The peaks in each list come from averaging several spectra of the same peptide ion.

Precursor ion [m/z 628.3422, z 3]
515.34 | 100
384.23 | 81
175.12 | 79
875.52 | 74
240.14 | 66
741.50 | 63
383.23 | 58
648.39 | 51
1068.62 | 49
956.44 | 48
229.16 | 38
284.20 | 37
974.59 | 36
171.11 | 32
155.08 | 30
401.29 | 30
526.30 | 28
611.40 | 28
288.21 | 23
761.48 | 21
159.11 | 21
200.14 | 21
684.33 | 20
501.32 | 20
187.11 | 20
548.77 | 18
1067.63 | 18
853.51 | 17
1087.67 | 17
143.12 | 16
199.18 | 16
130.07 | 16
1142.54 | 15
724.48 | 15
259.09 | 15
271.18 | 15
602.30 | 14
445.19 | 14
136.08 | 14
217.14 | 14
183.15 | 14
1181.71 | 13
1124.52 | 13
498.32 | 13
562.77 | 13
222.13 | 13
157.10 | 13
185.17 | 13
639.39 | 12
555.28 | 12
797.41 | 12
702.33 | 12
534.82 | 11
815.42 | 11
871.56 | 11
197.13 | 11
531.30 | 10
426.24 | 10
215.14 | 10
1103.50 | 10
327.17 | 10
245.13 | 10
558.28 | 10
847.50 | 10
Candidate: E[Glu->pyro-Glu]KSVEELN[Deamidated]TELLNLLR (0.99)
Modifications: cyclisation to pyroglutamate on E1 and deamidation on N8; Chemical formula: C82H139N21O29; Monoisotopic mass: 1882.0048 Da; Intensity explained: 43%; Cleavages seen: 11 of 15; Taxon: Escherichia coli
Fragment assignments: {"155.08": "b3-H2O^2", "159.11": "internal SV-CO", "175.12": "y1", "187.11": "internal SV", "222.13": "b2-H2O", "240.14": "b2", "259.09": "internal EE", "271.18": "y2-NH3", "288.21": "y2", "327.17": "b3", "401.29": "y3", "426.24": "b4", "445.19": "internal SVEE", "515.34": "y4", "555.28": "b5", "611.40": "y5-NH3", "684.33": "b6", "724.48": "y6-NH3", "741.50": "y6", "797.41": "b7", "1068.62": "y9-H2O", "1124.52": "b10-H2O", "1142.54": "b10", "1181.71": "y10-H2O"}

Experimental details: Biological source: Escherichia coli. Fragmentation was done with HCD.